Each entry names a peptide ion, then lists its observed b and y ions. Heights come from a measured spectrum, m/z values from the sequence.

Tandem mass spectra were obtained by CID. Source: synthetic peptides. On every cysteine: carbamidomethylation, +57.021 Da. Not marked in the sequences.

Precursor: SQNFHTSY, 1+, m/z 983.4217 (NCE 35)
330.141 1 b3
370.161 1 y3
477.209 7 b4
507.220 25 y4
614.268 54 b5
654.288 8 y5
715.316 100 b6
768.331 24 y6
802.348 60 b7
896.390 1 y7

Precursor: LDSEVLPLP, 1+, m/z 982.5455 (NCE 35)
316.150 1 b3
326.207 7 y3
439.292 9 y4
445.193 1 b4
538.360 1 y5
544.261 15 b5
657.345 35 b6
754.398 13 b7
754.435 13 y7
867.482 100 b8
869.461 1 y8

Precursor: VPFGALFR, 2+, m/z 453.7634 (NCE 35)
175.119 1 y1
197.128 6 b2
282.169 1 y5^2+
322.187 2 y2
344.197 3 b3
355.703 10 y6^2+
404.229 100 y7^2+
435.271 11 y3
472.255 4 b5
506.309 3 y4
563.330 16 y5
585.340 1 b6
710.398 24 y6
732.408 1 b7
807.451 5 y7

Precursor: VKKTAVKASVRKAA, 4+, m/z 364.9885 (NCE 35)
145.097 1 y3^2+
153.109 1 b4^3+
161.092 1 y2
178.636 1 b3^2+
209.811 1 b6^3+
211.134 3 y6^3+
223.148 1 y4^2+
228.171 7 b2
229.160 1 b4^2+
252.509 1 b7^3+
272.682 1 y5^2+
277.512 2 y8^3+
289.187 1 y3
305.199 2 b9^3+
310.535 4 y9^3+
314.213 3 b6^2+
316.198 2 y6^2+
334.214 5 y10^3+
338.222 5 b10^3+
351.716 21 y7^2+
356.266 30 b3
378.261 7 b7^2+
410.594 100 y12^3+
415.764 28 y8^2+
432.954 6 b12^3+
445.288 1 y4
453.293 95 y13^3+
456.633 33 b13^3+
457.295 9 b9^2+
457.313 9 b4
465.298 8 y9^2+
500.817 7 y10^2+
506.829 4 b10^2+
528.350 7 b5
544.357 2 y5
551.341 35 y11^2+
584.880 1 b11^2+
615.388 15 y12^2+
627.419 1 b6
631.389 5 y6
702.426 4 y7
755.514 1 b7
826.551 1 b8
830.521 1 y8

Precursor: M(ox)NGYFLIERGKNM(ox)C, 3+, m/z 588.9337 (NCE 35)
179.048 25 y1
262.086 17 b2
313.125 6 y5^2+
319.107 6 b3
326.084 4 y2
391.176 11 y6^2+
440.127 8 y3
455.697 34 y7^2+
482.170 13 b4
512.239 49 y8^2+
568.781 89 y9^2+
570.779 96 b9^2+
599.290 4 b10^2+
625.243 8 y5
629.239 5 b5
642.315 100 y10^2+
663.337 16 b11^2+
720.359 19 b12^2+
723.847 44 y11^2+
742.323 6 b6
752.358 70 y12^2+
781.344 15 y6
793.876 39 b13^2+
809.379 45 y13^2+
855.407 3 b7
910.387 3 y7
984.450 2 b8

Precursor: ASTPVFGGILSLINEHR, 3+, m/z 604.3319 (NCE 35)
175.119 1 y1
260.124 2 b3
278.135 1 y4^2+
312.178 1 y2
334.677 1 y5^2+
391.219 1 y6^2+
434.735 1 y7^2+
441.220 1 y3
456.245 1 b5
491.277 2 y8^2+
547.819 4 y9^2+
555.263 3 y4
576.330 3 y10^2+
660.335 1 b7
668.347 1 y5
678.375 12 y12^2+
717.357 1 b8
727.909 11 y13^2+
776.436 100 y14^2+
781.432 1 y6
826.960 36 y15^2+
868.464 1 y7
870.476 2 y16^2+
943.525 1 b10
981.548 1 y8
1030.557 1 b11

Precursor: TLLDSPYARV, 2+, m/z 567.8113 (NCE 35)
215.139 45 b2
274.187 7 y2
303.174 1 y5^2+
328.223 19 b3
345.224 3 y3
346.690 3 y6^2+
404.203 1 y7^2+
443.250 27 b4
460.745 22 y8^2+
508.288 5 y4
509.272 39 b9^2+
517.287 4 y9^2+
530.282 25 b5
605.341 57 y5
627.335 1 b6
692.373 47 y6
790.398 3 b7
807.400 68 y7
861.435 4 b8
920.484 100 y8
1017.536 1 b9
1033.568 1 y9

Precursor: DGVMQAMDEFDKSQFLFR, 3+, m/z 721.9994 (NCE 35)
272.124 10 b3
322.187 2 y2
355.703 1 y5^2+
399.219 1 y6^2+
403.165 4 b4
435.271 4 y3
463.266 1 y7^2+
520.780 2 y8^2+
531.223 4 b5
582.340 10 y4
594.314 5 y9^2+
602.260 3 b6
658.835 7 y10^2+
684.284 2 b12^2+
710.398 10 y5
716.349 3 y11^2+
727.800 1 b13^2+
733.301 1 b7
781.869 21 y12^2+
791.829 4 b14^2+
797.430 5 y6
817.388 36 y13^2+
848.328 1 b8
865.363 3 b15^2+
881.417 49 y14^2+
921.906 4 b16^2+
925.525 1 y7
946.937 100 y15^2+
977.370 1 b9
995.440 1 b17^2+
996.471 3 y16^2+
1040.552 1 y8
1124.439 1 b10
1187.621 1 y9
1239.466 1 b11
1367.561 1 b12
1454.593 1 b13

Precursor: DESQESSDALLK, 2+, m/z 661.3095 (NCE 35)
245.077 26 b2
260.197 13 y2
332.109 11 b3
367.208 1 y7^2+
373.281 10 y3
444.318 10 y4
460.167 13 b4
495.759 11 y9^2+
539.275 100 y10^2+
559.345 16 y5
589.210 49 b5
603.796 6 y11^2+
646.377 34 y6
676.242 10 b6
733.409 99 y7
763.274 4 b7
862.452 90 y8
878.301 6 b8
949.338 8 b9
990.510 28 y9
1062.422 20 b10
1077.542 52 y10
1175.506 31 b11
1206.585 1 y11